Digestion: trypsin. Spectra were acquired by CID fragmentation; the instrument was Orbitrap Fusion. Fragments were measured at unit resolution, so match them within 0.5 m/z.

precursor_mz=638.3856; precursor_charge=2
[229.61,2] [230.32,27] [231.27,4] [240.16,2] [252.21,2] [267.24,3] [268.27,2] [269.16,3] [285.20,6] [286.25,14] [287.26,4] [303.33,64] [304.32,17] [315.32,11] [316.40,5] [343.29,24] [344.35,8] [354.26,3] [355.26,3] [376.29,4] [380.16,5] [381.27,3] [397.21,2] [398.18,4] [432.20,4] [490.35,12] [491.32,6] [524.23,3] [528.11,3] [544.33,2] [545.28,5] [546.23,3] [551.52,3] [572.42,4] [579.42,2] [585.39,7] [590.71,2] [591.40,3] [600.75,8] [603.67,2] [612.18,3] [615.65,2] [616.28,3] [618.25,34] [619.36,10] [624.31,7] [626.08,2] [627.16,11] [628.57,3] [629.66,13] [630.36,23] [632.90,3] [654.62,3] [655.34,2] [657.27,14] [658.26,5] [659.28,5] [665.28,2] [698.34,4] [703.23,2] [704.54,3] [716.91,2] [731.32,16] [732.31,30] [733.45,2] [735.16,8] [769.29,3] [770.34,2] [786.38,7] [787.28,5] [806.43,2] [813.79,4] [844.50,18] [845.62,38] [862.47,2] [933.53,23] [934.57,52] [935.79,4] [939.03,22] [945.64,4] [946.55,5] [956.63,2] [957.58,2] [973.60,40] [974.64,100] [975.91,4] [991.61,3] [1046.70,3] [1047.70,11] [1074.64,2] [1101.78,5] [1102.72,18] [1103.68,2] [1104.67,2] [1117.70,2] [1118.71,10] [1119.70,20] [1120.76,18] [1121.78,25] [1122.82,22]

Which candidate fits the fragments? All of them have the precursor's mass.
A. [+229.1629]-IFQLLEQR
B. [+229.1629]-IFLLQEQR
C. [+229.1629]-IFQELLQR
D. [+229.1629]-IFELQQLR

[+229.1629]-IFQLLEQR, choice A. Match counts for b and y ions: 13 for A, 11 for B, 9 for C and 9 for D.

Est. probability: 99%
Fragment assignments:
m/z 303.33: y2
m/z 973.60: b6
m/z 618.25: b3
m/z 343.29: b1
m/z 630.36: prec-NH3(2+)
m/z 933.53: y7
m/z 844.50: b5
m/z 286.25: y2-NH3
m/z 629.66: prec-H2O(2+)
m/z 490.35: b2
m/z 315.32: a1
m/z 619.36: b3+i
m/z 786.38: y6
m/z 285.20: y2-H2O
m/z 1101.78: b7
m/z 545.28: y4
m/z 432.20: y3
m/z 945.64: a6
m/z 956.63: b6-NH3